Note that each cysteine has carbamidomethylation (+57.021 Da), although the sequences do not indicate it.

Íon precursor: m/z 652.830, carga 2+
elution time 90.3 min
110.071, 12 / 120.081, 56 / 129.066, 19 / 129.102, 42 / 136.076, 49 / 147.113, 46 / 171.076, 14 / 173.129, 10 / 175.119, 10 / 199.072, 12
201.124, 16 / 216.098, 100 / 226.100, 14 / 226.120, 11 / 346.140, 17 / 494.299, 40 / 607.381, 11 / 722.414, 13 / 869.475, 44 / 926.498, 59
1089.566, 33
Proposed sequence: TNYGFDIFSLK (confidence 50%); or TNYGFDIFSIK (confidence 50%)
I/L variants: identical fragment masses.
Observed mass: 1303.645 Da
Identified fragments, taking the likeliest candidate:
120.081 F immonium
129.102 y1-18
136.076 Y immonium
147.113 y1
173.129 internal SL-28
199.072 b2-17
201.124 internal SL
216.098 b2
494.299 y4
607.381 y5
722.414 y6
869.475 y7
926.498 y8
1089.566 y9

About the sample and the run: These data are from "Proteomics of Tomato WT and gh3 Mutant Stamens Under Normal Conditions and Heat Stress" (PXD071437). Taxon: Solanum lycopersicum. Sample details: strain: Micro-Tom; material: stamens from 10 mm floral buds. Proteins were subjected to digestion with trypsin. What were the spectra measured on? Q Exactive.